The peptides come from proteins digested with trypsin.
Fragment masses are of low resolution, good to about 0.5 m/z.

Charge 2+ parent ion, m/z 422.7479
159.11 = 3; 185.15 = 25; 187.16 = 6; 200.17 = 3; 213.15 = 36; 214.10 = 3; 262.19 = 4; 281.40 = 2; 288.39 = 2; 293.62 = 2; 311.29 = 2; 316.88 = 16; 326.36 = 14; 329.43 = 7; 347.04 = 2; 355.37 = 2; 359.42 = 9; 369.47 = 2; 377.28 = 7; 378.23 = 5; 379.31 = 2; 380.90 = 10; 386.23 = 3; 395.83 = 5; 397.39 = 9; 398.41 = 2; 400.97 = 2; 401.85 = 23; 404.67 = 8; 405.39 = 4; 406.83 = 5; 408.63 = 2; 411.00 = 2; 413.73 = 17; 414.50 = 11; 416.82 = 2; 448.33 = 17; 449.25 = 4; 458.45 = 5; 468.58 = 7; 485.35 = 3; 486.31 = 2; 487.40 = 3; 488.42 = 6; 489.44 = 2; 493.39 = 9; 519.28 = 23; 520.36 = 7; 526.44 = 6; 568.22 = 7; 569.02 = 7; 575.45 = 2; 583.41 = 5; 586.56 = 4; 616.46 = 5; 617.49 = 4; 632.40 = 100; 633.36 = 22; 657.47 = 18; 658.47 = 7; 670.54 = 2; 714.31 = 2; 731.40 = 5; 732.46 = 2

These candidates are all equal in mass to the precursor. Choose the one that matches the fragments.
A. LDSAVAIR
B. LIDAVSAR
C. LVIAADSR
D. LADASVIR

C
Matches among the b and y ions: 7 for A, 3 for B, 13 for C and 5 for D.

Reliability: very high, 99%
What each peak is: 262.19 [y(2)]; 377.28 [y(3)]; 448.33 [y(4)]; 519.28 [y(5)]; 632.40 [y(6)]; 316.88 [y(6)²⁺]; 731.40 [y(7)]; 213.15 [b(2)]; 326.36 [b(3)]; 397.39 [b(4)]; 583.41 [b(6)]; 670.54 [b(7)]; 185.15 [a(2)]; 413.73 [p-H2O²⁺]; 398.41 [b(4) 13C]; 449.25 [y(4) 13C]; 520.36 [y(5) 13C]; 633.36 [y(6) 13C]; 732.46 [y(7) 13C]